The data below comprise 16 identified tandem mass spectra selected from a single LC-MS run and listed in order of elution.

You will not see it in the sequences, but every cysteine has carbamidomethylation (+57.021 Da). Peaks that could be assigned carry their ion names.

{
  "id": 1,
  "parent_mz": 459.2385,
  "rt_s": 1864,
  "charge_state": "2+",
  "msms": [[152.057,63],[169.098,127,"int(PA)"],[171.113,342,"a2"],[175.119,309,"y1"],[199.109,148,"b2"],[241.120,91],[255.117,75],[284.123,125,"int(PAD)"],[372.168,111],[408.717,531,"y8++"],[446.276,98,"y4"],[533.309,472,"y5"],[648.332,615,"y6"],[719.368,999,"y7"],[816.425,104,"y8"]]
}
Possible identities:
#1 TPADSATVR (99%)
Modified residues: none | Backbone bonds with an ion: 6 of 8 | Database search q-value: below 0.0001

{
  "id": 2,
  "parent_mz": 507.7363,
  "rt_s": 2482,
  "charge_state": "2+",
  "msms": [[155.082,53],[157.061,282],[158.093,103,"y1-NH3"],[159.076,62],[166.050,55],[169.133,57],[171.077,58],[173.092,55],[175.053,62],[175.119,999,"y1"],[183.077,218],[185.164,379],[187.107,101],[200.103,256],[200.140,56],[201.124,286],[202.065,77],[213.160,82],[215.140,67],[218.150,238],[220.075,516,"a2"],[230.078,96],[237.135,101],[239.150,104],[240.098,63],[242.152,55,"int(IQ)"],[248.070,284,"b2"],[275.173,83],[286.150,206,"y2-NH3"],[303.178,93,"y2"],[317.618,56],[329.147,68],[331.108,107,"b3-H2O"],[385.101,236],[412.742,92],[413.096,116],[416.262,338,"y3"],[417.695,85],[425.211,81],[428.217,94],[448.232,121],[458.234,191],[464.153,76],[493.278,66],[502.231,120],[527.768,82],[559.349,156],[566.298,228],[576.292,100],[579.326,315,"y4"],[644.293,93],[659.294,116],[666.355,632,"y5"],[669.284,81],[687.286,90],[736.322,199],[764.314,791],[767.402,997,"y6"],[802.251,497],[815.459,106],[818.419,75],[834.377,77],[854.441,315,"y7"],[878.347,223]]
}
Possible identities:
#1 CSTSYIQR (99%)
Modified residues: only the fixed ones | Backbone bonds with an ion: 7 of 7 | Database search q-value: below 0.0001

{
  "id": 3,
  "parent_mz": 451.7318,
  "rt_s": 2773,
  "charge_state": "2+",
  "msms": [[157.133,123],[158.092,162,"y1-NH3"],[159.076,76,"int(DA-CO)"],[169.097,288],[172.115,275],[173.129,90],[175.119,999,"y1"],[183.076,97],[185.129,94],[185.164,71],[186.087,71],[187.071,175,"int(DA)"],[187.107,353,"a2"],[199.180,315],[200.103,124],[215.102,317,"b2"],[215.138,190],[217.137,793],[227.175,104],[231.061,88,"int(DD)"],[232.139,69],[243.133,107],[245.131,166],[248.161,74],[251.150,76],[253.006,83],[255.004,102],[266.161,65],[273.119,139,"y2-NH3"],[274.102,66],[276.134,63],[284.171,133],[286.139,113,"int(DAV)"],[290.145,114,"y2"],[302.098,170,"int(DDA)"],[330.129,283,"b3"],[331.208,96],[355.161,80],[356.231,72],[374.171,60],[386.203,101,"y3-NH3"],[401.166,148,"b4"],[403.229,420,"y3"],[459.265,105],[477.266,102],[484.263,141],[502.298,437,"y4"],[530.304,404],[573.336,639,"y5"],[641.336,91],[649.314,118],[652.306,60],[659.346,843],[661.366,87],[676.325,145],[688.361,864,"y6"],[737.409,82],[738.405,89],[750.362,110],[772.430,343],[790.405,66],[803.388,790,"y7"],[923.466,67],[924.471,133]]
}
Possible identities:
#1 VDDAVIDR (99%)
Modified residues: none | Backbone bonds with an ion: 7 of 7 | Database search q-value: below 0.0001

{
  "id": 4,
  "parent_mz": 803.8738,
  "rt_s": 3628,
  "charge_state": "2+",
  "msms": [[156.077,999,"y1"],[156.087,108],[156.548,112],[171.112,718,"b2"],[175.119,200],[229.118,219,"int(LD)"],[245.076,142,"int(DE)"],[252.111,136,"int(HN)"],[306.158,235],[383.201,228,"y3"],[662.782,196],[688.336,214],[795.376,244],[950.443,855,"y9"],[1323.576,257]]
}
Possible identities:
#1 GILDEEGTGSQHNLH (90%)
Modified residues: none | Backbone bonds with an ion: 4 of 14 | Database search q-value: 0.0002

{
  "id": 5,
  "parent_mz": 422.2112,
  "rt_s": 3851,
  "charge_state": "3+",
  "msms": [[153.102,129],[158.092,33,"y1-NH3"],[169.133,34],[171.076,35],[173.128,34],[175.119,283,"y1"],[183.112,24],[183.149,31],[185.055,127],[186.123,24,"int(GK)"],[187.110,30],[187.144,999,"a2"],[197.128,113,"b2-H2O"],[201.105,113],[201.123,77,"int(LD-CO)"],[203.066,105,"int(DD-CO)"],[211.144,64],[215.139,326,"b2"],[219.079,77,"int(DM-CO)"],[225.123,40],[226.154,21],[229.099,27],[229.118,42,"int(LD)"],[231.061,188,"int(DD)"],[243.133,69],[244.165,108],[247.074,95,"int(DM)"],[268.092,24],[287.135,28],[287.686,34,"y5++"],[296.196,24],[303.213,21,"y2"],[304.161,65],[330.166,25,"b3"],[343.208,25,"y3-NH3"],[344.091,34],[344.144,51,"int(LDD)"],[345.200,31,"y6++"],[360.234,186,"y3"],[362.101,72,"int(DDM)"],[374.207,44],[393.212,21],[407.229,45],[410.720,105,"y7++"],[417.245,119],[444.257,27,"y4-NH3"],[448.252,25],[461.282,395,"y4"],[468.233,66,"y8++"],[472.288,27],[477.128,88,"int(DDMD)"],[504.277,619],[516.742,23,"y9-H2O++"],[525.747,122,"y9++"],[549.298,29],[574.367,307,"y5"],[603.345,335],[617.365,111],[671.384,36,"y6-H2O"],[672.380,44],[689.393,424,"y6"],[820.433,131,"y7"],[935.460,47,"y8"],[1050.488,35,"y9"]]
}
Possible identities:
#1 TLDDMDLTGKR (99%)
Modified residues: none | Backbone bonds with an ion: 9 of 10 | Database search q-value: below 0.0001

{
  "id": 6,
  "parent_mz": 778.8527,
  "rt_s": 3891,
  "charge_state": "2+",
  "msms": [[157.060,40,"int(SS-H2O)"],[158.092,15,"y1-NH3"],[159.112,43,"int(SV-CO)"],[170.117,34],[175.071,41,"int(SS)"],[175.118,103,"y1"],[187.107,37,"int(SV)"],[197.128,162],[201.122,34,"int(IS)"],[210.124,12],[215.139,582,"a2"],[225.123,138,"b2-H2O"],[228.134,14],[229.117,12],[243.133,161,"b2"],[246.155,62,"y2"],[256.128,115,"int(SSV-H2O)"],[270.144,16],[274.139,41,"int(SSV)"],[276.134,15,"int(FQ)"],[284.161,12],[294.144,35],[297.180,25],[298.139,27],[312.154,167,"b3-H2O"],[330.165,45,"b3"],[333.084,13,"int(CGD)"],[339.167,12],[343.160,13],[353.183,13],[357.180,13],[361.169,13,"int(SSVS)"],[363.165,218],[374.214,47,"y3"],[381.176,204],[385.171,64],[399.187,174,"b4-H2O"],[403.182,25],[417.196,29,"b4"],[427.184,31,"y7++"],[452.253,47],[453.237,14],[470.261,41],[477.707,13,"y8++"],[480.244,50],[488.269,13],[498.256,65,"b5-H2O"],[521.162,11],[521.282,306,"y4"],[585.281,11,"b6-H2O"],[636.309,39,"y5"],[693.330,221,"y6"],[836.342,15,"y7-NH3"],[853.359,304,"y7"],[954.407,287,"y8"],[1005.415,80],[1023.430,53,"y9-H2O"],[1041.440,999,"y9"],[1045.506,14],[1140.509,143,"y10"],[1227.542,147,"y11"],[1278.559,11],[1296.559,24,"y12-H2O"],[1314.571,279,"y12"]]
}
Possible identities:
#1 EISSVSTCGDFQAR (99%)
Modified residues: only the fixed ones | Backbone bonds with an ion: 12 of 13 | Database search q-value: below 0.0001

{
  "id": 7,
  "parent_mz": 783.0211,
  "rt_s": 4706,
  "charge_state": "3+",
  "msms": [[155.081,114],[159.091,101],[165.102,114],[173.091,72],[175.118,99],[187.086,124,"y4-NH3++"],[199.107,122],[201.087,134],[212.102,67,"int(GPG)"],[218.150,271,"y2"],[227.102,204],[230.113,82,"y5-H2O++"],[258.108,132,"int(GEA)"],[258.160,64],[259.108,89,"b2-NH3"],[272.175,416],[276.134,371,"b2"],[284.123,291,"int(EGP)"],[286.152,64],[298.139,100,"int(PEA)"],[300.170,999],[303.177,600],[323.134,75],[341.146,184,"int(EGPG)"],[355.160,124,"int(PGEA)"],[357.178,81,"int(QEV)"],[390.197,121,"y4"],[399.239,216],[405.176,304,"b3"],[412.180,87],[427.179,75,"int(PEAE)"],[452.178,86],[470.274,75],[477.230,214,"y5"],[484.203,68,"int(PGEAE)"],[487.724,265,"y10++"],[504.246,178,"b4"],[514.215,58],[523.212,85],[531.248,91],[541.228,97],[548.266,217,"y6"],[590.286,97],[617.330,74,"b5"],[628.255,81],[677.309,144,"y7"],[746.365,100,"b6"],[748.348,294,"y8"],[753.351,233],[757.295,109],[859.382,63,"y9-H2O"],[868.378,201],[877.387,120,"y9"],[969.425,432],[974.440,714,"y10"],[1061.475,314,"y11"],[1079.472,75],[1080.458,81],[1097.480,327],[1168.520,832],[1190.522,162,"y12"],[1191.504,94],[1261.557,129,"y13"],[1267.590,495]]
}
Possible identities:
#1 FQEVLEGPGEAESPEAEASGDAK (99%)
Modified residues: none | Backbone bonds with an ion: 16 of 22 | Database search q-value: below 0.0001
Another precursor seems to contribute: LWVAQTDYTADQR, charge 2, m/z 783.88; its peaks: y1 175.118, b2 300.170, y2 303.177, b3 399.239, b4 470.274, y5 590.286, y6 753.351, y7 868.378, y8 969.425, y9 1097.480, y10 1168.520, y11 1267.590

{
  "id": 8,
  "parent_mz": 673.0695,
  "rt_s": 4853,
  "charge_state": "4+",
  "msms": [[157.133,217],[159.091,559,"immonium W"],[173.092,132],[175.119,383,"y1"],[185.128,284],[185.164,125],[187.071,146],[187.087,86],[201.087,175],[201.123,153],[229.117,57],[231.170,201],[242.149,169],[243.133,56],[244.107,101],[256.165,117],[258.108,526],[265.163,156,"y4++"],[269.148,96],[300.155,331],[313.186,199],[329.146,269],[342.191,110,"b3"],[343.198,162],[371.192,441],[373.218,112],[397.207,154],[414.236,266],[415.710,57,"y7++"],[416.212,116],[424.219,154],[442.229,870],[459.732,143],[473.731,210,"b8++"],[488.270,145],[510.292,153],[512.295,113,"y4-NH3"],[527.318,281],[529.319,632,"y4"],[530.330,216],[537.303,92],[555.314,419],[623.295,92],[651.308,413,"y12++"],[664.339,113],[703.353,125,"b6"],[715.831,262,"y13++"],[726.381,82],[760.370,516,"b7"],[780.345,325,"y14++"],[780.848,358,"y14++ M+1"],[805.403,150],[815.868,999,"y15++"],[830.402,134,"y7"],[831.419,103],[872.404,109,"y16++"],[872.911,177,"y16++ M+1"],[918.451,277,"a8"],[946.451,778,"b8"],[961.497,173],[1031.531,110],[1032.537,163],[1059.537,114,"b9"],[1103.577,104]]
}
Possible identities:
#1 NARPTYGWIAEEGGVEEGEDPTRR (90%)
Modified residues: none | Backbone bonds with an ion: 11 of 23 | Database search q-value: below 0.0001

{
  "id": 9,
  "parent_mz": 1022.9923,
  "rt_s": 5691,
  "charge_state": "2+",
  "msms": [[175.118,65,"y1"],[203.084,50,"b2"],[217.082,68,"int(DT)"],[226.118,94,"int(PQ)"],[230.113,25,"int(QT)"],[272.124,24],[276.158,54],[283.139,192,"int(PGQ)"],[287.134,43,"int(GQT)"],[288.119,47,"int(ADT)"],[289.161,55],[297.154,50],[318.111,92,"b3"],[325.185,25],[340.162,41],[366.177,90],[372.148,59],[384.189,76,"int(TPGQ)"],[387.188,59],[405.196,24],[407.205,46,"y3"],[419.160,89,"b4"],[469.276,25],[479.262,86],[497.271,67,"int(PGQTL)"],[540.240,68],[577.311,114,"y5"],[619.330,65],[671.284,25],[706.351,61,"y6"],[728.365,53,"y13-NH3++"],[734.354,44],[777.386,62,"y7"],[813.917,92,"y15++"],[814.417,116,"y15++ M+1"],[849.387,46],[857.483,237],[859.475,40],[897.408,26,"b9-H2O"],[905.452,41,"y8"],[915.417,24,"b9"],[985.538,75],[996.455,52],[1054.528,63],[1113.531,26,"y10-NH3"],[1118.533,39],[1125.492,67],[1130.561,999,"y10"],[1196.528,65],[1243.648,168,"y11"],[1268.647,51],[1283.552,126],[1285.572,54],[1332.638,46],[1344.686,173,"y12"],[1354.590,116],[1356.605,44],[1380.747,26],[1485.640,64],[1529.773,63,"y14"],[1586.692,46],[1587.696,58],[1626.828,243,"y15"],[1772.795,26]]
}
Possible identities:
#1 MADTPGQTLPQQAEGLMTR (99%)
Modified residues: none | Backbone bonds with an ion: 13 of 18 | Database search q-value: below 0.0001
Another precursor seems to contribute: DGVGGATMASAEFDDTIEEK, charge 2, m/z 1021.95; its peaks: b3 272.124, y3 405.196, y5 619.330, y6 734.354, y8 996.455, y9 1125.492, y10 1196.528, y11 1283.552, y12 1354.590, y13 1485.640, y14 1586.692

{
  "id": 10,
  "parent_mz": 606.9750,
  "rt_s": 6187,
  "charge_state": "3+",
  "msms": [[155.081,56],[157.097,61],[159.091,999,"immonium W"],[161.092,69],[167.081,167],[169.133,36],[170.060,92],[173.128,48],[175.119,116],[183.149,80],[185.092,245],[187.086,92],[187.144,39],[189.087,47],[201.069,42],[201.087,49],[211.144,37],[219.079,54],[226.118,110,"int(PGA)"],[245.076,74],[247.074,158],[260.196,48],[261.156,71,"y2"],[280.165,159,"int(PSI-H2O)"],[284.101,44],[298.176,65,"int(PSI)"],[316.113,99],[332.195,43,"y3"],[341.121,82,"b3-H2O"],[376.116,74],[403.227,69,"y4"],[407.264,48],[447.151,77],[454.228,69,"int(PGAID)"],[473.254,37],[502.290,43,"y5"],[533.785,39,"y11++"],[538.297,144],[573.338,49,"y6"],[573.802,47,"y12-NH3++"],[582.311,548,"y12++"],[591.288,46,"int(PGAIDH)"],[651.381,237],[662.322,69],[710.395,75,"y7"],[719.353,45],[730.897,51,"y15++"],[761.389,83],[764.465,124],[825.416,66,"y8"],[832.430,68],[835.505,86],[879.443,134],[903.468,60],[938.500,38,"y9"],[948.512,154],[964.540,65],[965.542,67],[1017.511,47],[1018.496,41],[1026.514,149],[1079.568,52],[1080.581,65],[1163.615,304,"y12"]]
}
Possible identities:
#1 GDWPSIPGAIDHAVAANK (99%)
Modified residues: none | Backbone bonds with an ion: 11 of 17 | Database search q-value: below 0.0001
Another precursor seems to contribute: MDEAIISYLR, charge 2, m/z 605.81; its peaks: y1 175.119, b2 247.074, b3 376.116, b4 447.151, y4 538.297, y5 651.381, y6 764.465, y7 835.505, y8 964.540, y9 1079.568

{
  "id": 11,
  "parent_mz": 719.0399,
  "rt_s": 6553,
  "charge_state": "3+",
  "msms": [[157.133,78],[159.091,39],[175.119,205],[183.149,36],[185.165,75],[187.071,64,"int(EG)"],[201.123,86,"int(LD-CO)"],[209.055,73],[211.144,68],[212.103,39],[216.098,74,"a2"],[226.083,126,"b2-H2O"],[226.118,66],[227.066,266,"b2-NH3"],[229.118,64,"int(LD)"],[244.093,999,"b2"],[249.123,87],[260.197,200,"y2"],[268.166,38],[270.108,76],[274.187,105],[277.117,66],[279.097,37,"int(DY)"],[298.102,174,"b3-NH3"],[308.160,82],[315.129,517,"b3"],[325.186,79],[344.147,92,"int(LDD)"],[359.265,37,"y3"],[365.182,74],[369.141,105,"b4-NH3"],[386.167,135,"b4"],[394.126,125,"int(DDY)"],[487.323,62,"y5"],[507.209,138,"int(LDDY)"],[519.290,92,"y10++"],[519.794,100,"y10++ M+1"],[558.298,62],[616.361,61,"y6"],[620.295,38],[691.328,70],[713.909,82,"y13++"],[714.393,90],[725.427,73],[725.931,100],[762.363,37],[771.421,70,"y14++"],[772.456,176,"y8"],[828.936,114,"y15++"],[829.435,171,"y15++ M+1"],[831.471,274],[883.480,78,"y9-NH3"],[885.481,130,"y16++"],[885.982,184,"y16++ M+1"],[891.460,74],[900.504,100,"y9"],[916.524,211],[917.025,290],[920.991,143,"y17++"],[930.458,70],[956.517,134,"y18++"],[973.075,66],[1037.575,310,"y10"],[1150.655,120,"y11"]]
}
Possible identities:
#1 DQAALDDYLIHQGVEGAVLK (99%)
Modified residues: none | Backbone bonds with an ion: 14 of 19 | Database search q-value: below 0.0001

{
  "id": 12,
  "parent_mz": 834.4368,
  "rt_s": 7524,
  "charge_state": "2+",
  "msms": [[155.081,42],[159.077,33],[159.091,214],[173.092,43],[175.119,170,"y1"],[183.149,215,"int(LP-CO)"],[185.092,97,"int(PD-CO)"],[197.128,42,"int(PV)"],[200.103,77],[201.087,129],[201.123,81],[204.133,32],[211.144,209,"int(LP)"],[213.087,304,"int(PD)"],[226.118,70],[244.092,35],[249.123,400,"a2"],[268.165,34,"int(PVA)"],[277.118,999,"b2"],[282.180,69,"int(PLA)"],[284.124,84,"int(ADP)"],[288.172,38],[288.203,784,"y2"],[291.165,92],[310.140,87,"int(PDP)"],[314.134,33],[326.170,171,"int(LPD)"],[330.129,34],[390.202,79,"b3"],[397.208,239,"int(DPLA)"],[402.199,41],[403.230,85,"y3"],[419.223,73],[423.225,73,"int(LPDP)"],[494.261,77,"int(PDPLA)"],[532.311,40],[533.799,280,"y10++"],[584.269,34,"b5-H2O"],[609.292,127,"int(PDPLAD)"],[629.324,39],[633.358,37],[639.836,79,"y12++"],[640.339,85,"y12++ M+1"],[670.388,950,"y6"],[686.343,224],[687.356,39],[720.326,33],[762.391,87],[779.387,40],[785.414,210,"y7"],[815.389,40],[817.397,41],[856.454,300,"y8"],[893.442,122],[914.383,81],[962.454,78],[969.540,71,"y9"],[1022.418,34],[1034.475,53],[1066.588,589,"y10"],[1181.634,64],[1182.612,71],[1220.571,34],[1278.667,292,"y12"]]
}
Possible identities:
#1 FELPDPLADPVADIR (99%)
Modified residues: none | Backbone bonds with an ion: 10 of 14 | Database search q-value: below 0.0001
Another precursor seems to contribute: AEEAQAAGADIVGAEDLMETIQSGK, charge 3, m/z 835.40; its peaks: b2 201.087, y2 204.133, y3 291.165, b3 330.129, y4 419.223, y5 532.311, y6 633.358, y8 893.442, b10 914.383

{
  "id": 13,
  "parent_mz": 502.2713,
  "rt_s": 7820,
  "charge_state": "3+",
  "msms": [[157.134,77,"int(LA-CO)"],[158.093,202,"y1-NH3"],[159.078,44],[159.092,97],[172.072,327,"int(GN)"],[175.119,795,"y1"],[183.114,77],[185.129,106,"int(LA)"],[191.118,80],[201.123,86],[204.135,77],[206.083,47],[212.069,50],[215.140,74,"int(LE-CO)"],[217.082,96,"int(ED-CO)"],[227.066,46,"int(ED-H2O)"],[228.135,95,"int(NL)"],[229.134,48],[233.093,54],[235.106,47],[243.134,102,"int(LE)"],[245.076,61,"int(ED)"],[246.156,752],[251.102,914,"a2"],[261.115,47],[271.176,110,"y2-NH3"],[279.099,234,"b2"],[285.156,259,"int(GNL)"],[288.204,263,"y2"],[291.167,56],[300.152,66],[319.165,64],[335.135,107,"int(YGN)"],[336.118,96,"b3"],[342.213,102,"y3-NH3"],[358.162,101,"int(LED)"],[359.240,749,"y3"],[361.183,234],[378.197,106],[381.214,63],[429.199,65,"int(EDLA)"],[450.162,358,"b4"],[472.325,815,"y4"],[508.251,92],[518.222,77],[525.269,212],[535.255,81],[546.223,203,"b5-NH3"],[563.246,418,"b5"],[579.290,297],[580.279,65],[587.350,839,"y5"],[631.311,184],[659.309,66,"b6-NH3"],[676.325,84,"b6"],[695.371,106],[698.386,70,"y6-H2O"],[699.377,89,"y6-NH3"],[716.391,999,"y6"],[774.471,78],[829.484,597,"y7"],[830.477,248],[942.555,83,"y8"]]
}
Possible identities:
#1 DYGNLLLEDLAIR (99%)
Modified residues: none | Backbone bonds with an ion: 11 of 12 | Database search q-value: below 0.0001

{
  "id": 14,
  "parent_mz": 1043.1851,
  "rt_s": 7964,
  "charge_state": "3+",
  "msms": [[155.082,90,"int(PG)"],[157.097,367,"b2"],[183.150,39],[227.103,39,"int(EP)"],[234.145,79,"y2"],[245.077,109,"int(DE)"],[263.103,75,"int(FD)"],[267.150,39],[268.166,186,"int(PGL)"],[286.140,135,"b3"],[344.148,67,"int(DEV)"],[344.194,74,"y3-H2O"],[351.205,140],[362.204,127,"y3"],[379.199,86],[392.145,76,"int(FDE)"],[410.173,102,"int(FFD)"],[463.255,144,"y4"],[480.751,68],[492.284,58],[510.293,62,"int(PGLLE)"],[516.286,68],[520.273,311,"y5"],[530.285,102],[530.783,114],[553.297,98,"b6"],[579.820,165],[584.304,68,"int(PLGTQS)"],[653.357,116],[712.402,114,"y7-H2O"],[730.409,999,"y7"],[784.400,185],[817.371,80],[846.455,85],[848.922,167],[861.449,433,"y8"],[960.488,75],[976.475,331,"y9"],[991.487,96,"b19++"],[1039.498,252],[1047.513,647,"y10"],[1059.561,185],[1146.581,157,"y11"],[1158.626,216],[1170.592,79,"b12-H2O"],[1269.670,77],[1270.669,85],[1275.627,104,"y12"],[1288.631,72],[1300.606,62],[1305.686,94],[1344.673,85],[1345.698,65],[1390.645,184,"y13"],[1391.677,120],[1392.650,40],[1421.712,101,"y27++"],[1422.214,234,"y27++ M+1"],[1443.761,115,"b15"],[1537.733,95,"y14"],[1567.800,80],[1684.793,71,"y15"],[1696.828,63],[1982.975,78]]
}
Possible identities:
#1 GVEPGLLEQAHGGVVFFDEVADMPLGTQSK (99%)
Modified residues: none | Backbone bonds with an ion: 16 of 29 | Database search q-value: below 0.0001

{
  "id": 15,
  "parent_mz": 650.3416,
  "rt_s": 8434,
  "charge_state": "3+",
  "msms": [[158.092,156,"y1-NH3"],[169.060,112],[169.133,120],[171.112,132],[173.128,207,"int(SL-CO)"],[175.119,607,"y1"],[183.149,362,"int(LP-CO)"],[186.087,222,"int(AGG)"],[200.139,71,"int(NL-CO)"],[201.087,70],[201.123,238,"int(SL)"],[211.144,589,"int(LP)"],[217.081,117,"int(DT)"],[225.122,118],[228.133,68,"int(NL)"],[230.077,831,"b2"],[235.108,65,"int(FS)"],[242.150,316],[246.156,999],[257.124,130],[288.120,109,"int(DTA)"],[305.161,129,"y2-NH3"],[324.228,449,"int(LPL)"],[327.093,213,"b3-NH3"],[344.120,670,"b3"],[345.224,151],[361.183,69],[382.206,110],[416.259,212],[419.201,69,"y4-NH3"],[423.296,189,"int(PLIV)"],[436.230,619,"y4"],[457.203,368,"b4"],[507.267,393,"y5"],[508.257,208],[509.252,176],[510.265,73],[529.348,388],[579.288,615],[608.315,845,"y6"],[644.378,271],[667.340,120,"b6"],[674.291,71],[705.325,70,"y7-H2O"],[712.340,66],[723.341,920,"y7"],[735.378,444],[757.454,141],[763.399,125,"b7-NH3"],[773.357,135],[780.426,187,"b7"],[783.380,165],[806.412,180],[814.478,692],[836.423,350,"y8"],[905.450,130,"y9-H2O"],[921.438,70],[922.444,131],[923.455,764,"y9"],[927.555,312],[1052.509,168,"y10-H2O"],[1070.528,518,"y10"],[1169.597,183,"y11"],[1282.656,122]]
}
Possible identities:
#1 DNNLPLIVFSLDTAGGFR (99%)
Modified residues: none | Backbone bonds with an ion: 13 of 17 | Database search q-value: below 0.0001

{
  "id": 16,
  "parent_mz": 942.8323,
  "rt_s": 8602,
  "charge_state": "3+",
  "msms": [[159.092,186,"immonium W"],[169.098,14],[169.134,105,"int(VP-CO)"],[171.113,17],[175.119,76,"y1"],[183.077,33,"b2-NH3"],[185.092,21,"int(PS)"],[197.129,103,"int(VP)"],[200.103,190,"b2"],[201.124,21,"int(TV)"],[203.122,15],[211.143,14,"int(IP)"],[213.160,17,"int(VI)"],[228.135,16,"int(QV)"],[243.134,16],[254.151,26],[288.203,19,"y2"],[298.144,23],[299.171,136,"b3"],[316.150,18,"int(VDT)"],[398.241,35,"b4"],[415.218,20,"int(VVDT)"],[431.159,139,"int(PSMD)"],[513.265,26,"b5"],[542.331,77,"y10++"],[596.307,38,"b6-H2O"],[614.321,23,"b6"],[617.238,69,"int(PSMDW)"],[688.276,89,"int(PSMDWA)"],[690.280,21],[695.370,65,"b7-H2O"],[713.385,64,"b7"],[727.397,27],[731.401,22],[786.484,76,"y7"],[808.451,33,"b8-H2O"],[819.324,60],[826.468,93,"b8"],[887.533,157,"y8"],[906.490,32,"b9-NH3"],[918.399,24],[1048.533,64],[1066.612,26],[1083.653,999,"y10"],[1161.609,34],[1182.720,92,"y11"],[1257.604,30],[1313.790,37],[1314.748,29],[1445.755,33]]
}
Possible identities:
#1 AQVVDTVIPSMDWAMVPVTGTINLIR (99%)
Modified residues: none | Backbone bonds with an ion: 13 of 25 | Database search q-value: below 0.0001

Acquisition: The study covers Alteromonas macleodii and Ruegeria pomeroyi DSS-3. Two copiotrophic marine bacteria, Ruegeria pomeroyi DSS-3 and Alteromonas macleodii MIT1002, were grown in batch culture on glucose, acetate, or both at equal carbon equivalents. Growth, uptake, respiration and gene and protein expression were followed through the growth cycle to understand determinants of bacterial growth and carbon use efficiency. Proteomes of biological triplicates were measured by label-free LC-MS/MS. Protein extracts, tryptic digest; trap and C18 Reprosil-Gold nanoLC column, 190 min formic acid/acetonitrile gradient; Orbitrap Fusion, orbitrap MS1 at 240000 resolution, data-dependent ion-trap MS/MS, label-free. Experimental condition: strain: DSS-3; material: cells; medium: acetate. The protein sample was treated with trypsin for digestion. Note that the instrument was Orbitrap Fusion.